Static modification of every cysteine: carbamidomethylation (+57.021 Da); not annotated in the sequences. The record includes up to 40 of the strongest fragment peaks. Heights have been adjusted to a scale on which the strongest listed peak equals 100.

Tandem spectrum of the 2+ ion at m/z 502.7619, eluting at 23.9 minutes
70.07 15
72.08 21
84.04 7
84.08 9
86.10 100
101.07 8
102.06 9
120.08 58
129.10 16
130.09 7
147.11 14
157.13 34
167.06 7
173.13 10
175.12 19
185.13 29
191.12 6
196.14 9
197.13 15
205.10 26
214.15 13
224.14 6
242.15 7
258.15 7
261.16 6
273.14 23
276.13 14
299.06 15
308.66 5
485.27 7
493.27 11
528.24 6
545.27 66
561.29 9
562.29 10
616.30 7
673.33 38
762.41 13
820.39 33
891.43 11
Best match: LAFGAPGSER
Match confidence: 0.99
Modified residues: none
Monoisotopic mass: 1003.5087 Da
Intensity explained: 67%
Bonds covered: 6 of 9
Protein's organism: Myxococcus xanthus
Order not shown by the fragments: P6-E9
Assignments:
  70.07 imm P
  84.04 imm E-H2O
  86.10 imm L/I
  102.06 imm E
  120.08 imm F
  157.13 a2+
  175.12 y1+
  185.13 b2+
  205.10 internal-FG
  273.14 y5++
  308.66 y6++
  528.24 y5-NH3+
  545.27 y5+
  616.30 y6+
  673.33 y7+
  820.39 y8+
  891.43 y9+

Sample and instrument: This one is from Myxococcus xanthus DK 1622. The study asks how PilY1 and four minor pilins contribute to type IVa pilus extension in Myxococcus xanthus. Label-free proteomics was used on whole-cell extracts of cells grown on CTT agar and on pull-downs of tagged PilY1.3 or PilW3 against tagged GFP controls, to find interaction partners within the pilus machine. The sample: strain: DK1622 derivative. Enzyme: trypsin. The measurements were made on Q Exactive.